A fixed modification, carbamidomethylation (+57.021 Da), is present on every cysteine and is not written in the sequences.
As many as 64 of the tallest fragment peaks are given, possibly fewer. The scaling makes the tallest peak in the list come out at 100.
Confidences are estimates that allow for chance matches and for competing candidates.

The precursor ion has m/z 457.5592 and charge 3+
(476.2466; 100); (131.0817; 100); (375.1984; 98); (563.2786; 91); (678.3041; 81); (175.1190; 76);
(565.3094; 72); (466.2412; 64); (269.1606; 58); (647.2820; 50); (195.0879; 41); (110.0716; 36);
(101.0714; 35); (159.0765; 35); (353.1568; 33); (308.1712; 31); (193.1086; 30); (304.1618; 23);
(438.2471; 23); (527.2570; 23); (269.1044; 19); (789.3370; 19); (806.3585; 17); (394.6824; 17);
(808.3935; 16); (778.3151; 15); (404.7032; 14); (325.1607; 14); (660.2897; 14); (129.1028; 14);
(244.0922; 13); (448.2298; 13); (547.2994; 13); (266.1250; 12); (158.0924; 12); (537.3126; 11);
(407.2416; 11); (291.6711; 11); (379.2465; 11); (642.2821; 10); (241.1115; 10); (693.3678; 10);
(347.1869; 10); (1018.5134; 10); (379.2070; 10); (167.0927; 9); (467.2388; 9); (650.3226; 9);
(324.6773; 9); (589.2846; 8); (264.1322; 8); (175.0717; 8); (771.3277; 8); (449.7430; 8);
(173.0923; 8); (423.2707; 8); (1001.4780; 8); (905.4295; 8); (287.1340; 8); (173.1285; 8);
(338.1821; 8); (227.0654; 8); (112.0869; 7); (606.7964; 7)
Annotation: {"y1 +R": 175.12, "y2 +E": 304.16, "y3 +A": 375.20, "y4 +T": 476.25, "y5 +S": 563.28, "y6 +D": 678.30, "y7 +Q": 806.36, "y8 +V": 905.43, "y9 +L": 1018.51, "y11^2 +GH": 606.80, "b2 +SA": 159.08, "b4 +GH": 353.16, "b5 +L": 466.24, "b6 +V": 565.31, "b7 +Q": 693.37, "b7^2": 347.19, "b8 +D": 808.39, "b8^2": 404.70, "y1-NH3": 158.09, "y2-NH3": 287.13, "y6-H2O": 660.29, "y7-NH3": 789.34, "y7-H2O^2": 394.68, "b5-H2O": 448.23, "b6-H2O": 547.30, "b7-H2O^2": 338.18, "a2": 131.08, "a4": 325.16, "a5": 438.25, "a6": 537.31, "GH-CO internal": 167.09, "TA internal": 173.09, "GH internal": 195.09, "QD internal": 244.09, "AGH internal": 266.13, "GHL internal": 308.17, "AGHL internal": 379.21, "GHLV internal": 407.24, "immonium Q": 101.07, "immonium H": 110.07, "immonium R-NH3": 112.09}
Putative peptide: SAGHLVQDSTAER
Match probability: 0.99
Mods: none
Formula: C55H91N19O22
Mass error: -2.1 ppm
Share of listed intensity explained: 78%
Bonds covered: 10 of 12

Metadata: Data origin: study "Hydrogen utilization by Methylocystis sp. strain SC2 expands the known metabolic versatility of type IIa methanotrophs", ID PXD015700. Material from Methylocystis hydrogenophila was analysed. The sample: strain: SC2; material: cells. Digestion of the proteins employed trypsin. Data were collected on Q Exactive.